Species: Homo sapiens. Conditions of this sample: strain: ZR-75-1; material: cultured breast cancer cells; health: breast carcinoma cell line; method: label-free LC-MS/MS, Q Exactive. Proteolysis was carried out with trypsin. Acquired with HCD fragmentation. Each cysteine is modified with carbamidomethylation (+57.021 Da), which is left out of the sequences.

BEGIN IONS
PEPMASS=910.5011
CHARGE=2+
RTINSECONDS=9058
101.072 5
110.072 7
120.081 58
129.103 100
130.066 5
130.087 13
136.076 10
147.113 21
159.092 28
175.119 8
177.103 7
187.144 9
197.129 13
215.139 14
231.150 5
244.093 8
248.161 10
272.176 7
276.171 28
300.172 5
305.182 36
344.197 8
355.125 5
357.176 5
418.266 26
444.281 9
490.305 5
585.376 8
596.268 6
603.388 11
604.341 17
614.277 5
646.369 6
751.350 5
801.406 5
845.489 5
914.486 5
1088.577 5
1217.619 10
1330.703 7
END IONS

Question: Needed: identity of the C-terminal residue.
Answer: Lysine, written K.

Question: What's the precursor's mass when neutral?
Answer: 1818.988 Da, which is the difference m/z − 1.00728 multiplied by 2.

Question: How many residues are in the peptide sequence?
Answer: The peptide has 15 residues.

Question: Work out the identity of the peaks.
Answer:
147.113 → y1+ +K
248.161 → y2+ +T
305.182 → y3+ +G
418.266 → y4+ +I
604.341 → y5+ +W
845.489 → y7+ +QL
1088.577 → y9+ +QD
1217.619 → y10+ +E
1330.703 → y11+ +L
215.139 → b2+ +LT
490.305 → b4+ +FK
603.388 → b5+ +L
129.103 → y1-H2O+
130.087 → y1-NH3+
197.129 → b2-H2O+
344.197 → b3-H2O+
585.376 → b5-H2O+
187.144 → a2+
244.093 → internal-QD
272.176 → internal-LW-CO
276.171 → internal-FK
300.172 → internal-LW
357.176 → internal-DQL
101.072 → Q immonium
120.081 → F immonium
159.092 → W immonium

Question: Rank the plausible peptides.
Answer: {"LTFKLEQDQLWIGTK": "firm"}

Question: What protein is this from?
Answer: Ubiquitin domain-containing protein UBFD1 (UBFD1, O14562), residues 231 to 245.

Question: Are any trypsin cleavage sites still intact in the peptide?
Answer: Missed cleavages: 1; C-terminal to K4.

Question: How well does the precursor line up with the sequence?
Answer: Calculated m/z 910.5013 implies an error of -0.2 ppm.

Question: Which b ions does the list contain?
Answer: b2, b4 and b5.